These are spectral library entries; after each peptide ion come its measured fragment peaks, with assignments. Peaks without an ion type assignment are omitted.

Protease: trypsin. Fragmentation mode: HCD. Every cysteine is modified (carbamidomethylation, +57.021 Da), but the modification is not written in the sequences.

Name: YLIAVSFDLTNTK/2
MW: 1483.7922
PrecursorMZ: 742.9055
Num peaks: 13
249.160 100 a2
277.155 84 b2
362.204 17 y3
390.240 23 b3
461.274 10 b4
463.251 18 y4
576.337 16 y5
691.364 14 y6
838.432 18 y7
925.460 70 y8
1024.530 34 y9
1095.572 38 y10
1208.649 28 y11
Assignment confidence: 0.99

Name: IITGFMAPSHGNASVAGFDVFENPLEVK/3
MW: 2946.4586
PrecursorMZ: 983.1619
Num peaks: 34
147.113 12 y1
183.149 9 internal PL-CO
199.181 100 a2
211.144 9 internal PL
215.139 9 internal IT
227.175 48 b2
246.181 20 y2
306.145 21 internal TGF
320.125 10 internal GFD
328.224 12 b3
340.187 25 internal PLE
357.213 13 y3-H2O
375.223 14 y3
391.161 26 internal FEN
439.256 10 internal PLEV
454.227 11 internal ENPL
564.256 13 internal PSHGNA
585.361 72 y5
699.404 42 y6
828.451 31 y7
975.515 71 y8
1074.584 29 y9
1107.544 17 y21++
1143.069 9 y22++
1189.610 40 y10
1336.682 14 y11
1361.162 16 y26++
1361.665 36 y26++ M+1
1366.650 8 b14-H2O
1384.673 9 b14
1393.702 41 y12
1464.735 33 y13
1483.725 10 b15
1611.799 9 b17
Assignment confidence: 0.99

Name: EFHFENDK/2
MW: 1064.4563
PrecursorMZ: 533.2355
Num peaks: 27
147.112 36 y1
244.129 7 y2-H2O
249.123 57 a2
257.139 20 internal FH-CO
262.138 23 y2
277.118 17 b2
285.134 37 internal FH
359.156 4 y3-NH3
376.184 26 y3
391.159 4 internal FEN
395.179 92 y6++
396.166 85 b3-H2O
414.175 42 b3
432.202 4 internal FHF
468.712 7 y7++
487.215 17 y4-H2O
505.223 27 y4
524.231 42 precursor-H2O++
528.221 4 internal HFEN
543.234 6 b4-H2O
561.247 5 b4
635.267 6 y5-NH3
652.292 100 y5
672.278 8 b5-H2O
789.354 31 y6
902.338 6 b7-NH3
919.361 5 b7
Assignment confidence: 0.99

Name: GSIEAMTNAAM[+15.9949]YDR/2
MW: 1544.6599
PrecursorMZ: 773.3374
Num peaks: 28
175.118 40 y1
201.086 12 internal EA
240.134 69 b3-H2O
243.134 25 internal IE
258.144 20 b3
290.145 9 y2
314.171 10 internal IEA
359.190 9 a4
369.176 8 b4-H2O
387.188 8 b4
440.214 9 b5-H2O
453.210 20 y3
458.224 19 b5
600.241 28 y4
607.280 26 y5-CH4SO
671.277 37 y5
742.324 43 y6
792.360 55 y7-CH4SO
856.357 54 y7
857.371 25 b9-H2O
893.410 100 y8-CH4SO
957.406 100 y8
1024.447 80 y9-CH4SO
1088.448 61 y9
1095.486 76 y10-CH4SO
1159.486 72 y10
1224.532 31 y11-CH4SO
1288.527 24 y11
Assignment confidence: 0.99